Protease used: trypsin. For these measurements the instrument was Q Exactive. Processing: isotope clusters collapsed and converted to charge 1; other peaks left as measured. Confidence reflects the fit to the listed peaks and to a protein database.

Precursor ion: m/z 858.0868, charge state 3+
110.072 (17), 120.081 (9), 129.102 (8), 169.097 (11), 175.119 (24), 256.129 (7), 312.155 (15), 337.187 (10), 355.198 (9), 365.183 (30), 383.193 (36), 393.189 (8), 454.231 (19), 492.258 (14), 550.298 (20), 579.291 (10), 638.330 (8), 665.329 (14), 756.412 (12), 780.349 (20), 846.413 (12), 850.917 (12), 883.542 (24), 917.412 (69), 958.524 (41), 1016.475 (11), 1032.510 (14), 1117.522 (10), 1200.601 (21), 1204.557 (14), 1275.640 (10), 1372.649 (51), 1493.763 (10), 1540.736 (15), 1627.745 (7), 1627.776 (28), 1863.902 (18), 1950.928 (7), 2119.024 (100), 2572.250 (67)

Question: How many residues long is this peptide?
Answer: The peptide has 25 residues.

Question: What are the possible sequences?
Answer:
#1 [Gln->pyro-Glu]-QLSAAPASHVSPAPVSTAHDDFLDR (confidence 99%)

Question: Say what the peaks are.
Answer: 110.072 -> immonium H, 120.081 -> immonium F, 169.097 -> internal-AP, 175.119 -> y1, 256.129 -> internal-PAS, 312.155 -> b3, 355.198 -> a4, 365.183 -> b4-H2O, 383.193 -> b4, 393.189 -> internal-PASH, 454.231 -> b5, 492.258 -> internal-PASHV, 550.298 -> y4, 579.291 -> internal-PASHVS, 665.329 -> y5, 780.349 -> y6, 846.413 -> b9, 917.412 -> y7, 1032.510 -> b11, 1200.601 -> b13, 1372.649 -> y12, 1540.736 -> y14, 1627.776 -> y15, 1863.902 -> y17, 1950.928 -> y18, 2119.024 -> y20, 2572.250 -> precursor

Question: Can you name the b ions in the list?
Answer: b3, b4, b5, b9, b11 and b13.